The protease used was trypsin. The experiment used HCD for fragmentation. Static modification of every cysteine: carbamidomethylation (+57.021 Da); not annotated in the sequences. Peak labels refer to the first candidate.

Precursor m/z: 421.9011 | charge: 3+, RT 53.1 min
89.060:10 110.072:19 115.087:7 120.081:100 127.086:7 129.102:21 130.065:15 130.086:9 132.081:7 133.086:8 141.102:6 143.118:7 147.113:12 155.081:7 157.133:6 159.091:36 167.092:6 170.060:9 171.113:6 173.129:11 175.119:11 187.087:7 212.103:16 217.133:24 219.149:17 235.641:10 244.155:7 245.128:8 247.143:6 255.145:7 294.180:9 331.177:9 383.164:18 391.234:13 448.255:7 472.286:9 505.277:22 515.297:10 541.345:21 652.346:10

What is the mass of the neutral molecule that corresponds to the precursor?
With 1.00728 as the proton mass, (m/z − 1.00728) × 3 = 1262.681 Da.

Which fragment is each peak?
147.113 = y1 +K, 294.180 = y2 +F, 391.234 = y3 +P, 448.255 = y4 +G, 505.277 = y5 +G, 652.346 = y6 +F, 515.297 = b4, 129.102 = y1-H2O, 130.086 = y1-NH3, 127.086 = internal GP-CO, 155.081 = internal GP, 212.103 = internal GGP, 217.133 = internal PF-CO, 245.128 = internal PF, 120.081 = imm F, 159.091 = imm W

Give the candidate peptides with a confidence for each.
KSLWPFGGPFK
ID confidence: confident, 99%
Alternative assignments: none close

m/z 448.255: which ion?
The ion observed at m/z 448.255 is y4. It represents the last 4 residues (GPFK), charge 1+.

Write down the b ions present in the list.
b4.

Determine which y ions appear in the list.
y1, y2, y3, y4, y5 and y6.

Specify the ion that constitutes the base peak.
Peak at m/z 120.081, assigned imm F: the immonium ion of phenylalanine.